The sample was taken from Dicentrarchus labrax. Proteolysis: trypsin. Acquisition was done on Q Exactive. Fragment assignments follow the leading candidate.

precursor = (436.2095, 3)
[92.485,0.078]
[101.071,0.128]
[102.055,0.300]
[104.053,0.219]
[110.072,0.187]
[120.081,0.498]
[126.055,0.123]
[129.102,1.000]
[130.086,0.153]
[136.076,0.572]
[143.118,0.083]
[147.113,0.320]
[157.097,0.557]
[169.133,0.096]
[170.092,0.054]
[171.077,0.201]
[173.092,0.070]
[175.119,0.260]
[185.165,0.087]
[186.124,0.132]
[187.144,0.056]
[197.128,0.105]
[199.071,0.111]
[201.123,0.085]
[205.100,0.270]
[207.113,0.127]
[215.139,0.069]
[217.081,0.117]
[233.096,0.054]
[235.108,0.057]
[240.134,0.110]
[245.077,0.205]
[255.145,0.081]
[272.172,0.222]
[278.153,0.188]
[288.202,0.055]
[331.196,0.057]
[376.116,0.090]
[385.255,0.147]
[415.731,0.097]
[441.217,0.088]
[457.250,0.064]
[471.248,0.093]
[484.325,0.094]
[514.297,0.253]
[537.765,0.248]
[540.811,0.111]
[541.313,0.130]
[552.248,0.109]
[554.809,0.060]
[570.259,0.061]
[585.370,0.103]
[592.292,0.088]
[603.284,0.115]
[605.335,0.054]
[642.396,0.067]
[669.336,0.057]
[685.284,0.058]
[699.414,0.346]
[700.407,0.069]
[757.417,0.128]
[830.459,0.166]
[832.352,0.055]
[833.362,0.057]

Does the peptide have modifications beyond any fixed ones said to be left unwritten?
Modifications to report: none.

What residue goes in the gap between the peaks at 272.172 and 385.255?
The gap amounts to 113.083; the matching residue is leucine or isoleucine (L/I) at residue mass 113.084.

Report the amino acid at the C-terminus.
R, arginine.

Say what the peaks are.
Imm-E = 102.055, Imm-M = 104.053, y1 = 175.119, a2 = 205.100, b2 = 233.096, y2-NH3 = 255.145, y2 = 272.172, MDE internal = 376.116, y3 = 385.255, y7^2 = 415.731, y8-H2O^2 = 471.248, y4 = 514.297, y9^2 = 537.765, y10^2 = 603.284, y5 = 642.396, y6 = 699.414, y7 = 830.459

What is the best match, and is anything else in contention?
#1 TMDEMGKEIPR, 0.99